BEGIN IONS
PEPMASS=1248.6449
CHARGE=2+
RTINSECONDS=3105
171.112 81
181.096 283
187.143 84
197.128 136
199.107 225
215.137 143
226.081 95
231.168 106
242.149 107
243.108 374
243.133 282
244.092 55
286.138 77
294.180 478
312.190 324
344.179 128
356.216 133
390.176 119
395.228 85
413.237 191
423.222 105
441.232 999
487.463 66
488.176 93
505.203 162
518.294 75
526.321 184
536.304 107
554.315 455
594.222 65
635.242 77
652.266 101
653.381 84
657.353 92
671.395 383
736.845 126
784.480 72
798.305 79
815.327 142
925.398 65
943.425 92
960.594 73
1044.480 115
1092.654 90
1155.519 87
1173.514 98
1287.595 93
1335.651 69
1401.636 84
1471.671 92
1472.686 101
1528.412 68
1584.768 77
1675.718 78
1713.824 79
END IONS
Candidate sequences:
1) NQFDFYKTELNAIQIPTLELV (99%)
Modified residues: none | Calculated mass: 2495.2948 Da | Mass error: -7.8 ppm | Explained intensity: 61% | Bond coverage: 13 of 20 | Organism: Flavobacterium johnsoniae | Observed mass: 2495.275 Da
Ions assigned: 226.081 = b2-NH3 | 231.168 = y2 | 243.108 = b2 | 294.180 = IPT-H2O internal | 312.190 = IPT internal | 344.179 = TEL internal | 356.216 = LEL internal | 390.176 = b3 | 441.232 = PTLE internal | 488.176 = b4-NH3 | 505.203 = b4 | 554.315 = PTLEL internal | 635.242 = b5-NH3 | 652.266 = b5 | 653.381 = y6-H2O | 671.395 = y6 | 784.480 = y7 | 798.305 = b6-NH3 | 815.327 = b6 | 943.425 = b7 | 1044.480 = b8 | 1155.519 = b9-H2O | 1173.514 = b9 | 1471.671 = b12 | 1472.686 = b12 isotope | 1584.768 = b13

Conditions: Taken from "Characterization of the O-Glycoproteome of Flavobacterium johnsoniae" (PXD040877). Sample source (organism): Flavobacterium johnsoniae UW101. Recorded for this sample: strain: UW101; material: soluble fraction; extract: SDS-PAGE gel bands, trypsin digest. Proteins were subjected to digestion with trypsin. Acquisition instrument: Orbitrap Fusion Lumos.